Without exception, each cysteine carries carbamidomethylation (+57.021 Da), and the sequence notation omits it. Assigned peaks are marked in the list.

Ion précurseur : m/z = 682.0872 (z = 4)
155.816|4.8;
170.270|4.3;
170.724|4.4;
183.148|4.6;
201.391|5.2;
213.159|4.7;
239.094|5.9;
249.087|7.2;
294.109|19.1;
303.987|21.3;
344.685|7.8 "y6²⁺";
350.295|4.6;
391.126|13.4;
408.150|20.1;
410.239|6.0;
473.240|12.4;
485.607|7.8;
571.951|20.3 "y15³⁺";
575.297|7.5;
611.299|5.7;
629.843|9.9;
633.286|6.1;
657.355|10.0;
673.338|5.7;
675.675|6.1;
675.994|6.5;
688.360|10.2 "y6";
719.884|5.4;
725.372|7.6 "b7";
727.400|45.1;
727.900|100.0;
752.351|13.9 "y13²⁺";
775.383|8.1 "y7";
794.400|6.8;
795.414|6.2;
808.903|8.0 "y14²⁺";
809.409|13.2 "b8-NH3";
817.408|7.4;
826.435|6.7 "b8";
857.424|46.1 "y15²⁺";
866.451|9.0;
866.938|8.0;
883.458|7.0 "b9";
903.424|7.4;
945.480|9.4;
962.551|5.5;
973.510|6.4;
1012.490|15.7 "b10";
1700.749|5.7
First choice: KPGLDDVTGEPLVQRDDDSPETVSR
Reliability: 90%
Monoisotopic mass: 2724.3202 Da; Mass error: -0.2 ppm; Matched intensity: 28%; Protein: GTP:AMP phosphotransferase AK3, mitochondrial (ak3, F1R4S7); Location: 146-170; Species: Danio rerio

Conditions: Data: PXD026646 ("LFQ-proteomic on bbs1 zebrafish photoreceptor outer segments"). Sample source (organism): Danio rerio. The protein sample was treated with trypsin for digestion. These are HCD spectra acquired on Q Exactive HF.